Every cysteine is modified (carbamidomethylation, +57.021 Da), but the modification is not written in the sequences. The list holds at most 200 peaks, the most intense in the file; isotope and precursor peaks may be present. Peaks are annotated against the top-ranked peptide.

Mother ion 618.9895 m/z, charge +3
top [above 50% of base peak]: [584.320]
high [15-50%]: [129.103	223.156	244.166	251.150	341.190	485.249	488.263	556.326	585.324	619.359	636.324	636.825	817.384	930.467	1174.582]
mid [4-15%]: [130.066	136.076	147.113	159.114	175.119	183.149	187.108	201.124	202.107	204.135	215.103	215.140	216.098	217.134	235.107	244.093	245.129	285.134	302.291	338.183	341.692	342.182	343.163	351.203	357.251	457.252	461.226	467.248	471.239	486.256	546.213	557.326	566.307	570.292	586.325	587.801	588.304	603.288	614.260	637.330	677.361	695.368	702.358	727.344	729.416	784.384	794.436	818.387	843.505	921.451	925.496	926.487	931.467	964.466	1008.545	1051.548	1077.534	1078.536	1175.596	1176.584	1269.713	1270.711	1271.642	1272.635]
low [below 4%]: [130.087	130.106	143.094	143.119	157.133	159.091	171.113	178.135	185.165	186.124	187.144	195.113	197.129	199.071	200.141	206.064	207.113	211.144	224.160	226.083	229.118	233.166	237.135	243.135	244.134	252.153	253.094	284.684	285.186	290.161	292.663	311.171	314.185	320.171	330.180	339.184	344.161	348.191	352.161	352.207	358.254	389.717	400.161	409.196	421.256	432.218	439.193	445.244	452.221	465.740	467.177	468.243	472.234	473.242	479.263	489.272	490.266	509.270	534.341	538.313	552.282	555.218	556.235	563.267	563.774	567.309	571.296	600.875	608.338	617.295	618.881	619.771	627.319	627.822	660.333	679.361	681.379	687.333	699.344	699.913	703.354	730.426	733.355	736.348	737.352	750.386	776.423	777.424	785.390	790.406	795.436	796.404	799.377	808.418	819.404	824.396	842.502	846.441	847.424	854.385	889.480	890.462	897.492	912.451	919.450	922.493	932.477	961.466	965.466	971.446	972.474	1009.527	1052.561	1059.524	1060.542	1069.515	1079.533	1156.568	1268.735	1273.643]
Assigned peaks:
ion	m/z
y1 +K	147.11
y2 +G	204.14
y3 +F	351.20
y4 +H	488.26
y5 +D	603.29
y6 +V	702.36
y7 +D	817.38
y7^2+	409.20
y8 +L	930.47
y8^2+	465.74
y9 +F	1077.53
y10 +P	1174.58
y10^2+	587.80
y11 +P	1271.64
y11^2+	636.32
b2 +HL	251.15
b3 +S	338.18
b4 +F	485.25
b5 +V	584.32
b5^2+	292.66
b6 +P	681.38
b6^2+	341.19
b7^2+ +P	389.72
b8 +F	925.50
y1-H2O	129.10
y1-NH3	130.09
y2-H2O	186.12
y2-NH3	187.11
y4-NH3	471.24
y7-H2O	799.38
y8-H2O	912.45
y9-H2O	1059.52
y10-H2O	1156.57
y11-H2O^2+	627.32
y13-H2O^2+	750.39
b3-H2O	320.17
b5-H2O	566.31
a2	223.16
a5	556.33
internal PP	195.11
internal VP	197.13
internal LS	201.12
internal SF-CO	207.11
internal DV	215.10
internal PF-CO	217.13
internal LD	229.12
internal SF	235.11
internal PF	245.13
internal DH	253.09
internal HF	285.13
internal LSF-H2O	330.18
internal PPF	342.18
internal LSF	348.19
internal VDH	352.16
internal DHF	400.16
internal PFLD	473.24
internal PPFLD	570.29
internal PFLDVD	687.33
y1-H2O iso1	130.11
a2 iso1	224.16
b2 iso1	252.15
b3 iso1	339.18
b6^2+ iso1	341.69
y3 iso1	352.21
b4 iso1	486.26
a5 iso1	557.33
b5-H2O iso1	567.31
internal PPFLD iso1	571.30
b5 iso1	585.32
b5 iso2	586.33
y10^2+ iso1	588.30
y11-H2O^2+ iso1	627.82
y11^2+ iso1	636.83
y11^2+ iso2	637.33
y7 iso1	818.39
y8 iso1	931.47
y8 iso2	932.48
y9 iso1	1078.54
y9 iso2	1079.53
y10 iso1	1175.60
y11 iso1	1272.64
y11 iso2	1273.64
Best match: HLSFVPPFLDVDHFGK (99%)
Monoisotopic mass: 1853.9465 Da
Explained intensity: 62%
Bonds covered: 14 of 15
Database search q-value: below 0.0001
Species: Ectocarpus siliculosus
Residues the ladder does not order: H1-L2

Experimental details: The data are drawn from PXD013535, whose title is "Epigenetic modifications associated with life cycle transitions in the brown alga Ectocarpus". Source organism: Ectocarpus siliculosus. Recorded for this sample: strain: Ec32; material: histones from isolated nuclei; extract: acid-extracted histones, SDS-PAGE gel band, protease digest. The proteins were cleaved with trypsin. Instrument used: Q Exactive HF-X. Fragmentation used: HCD.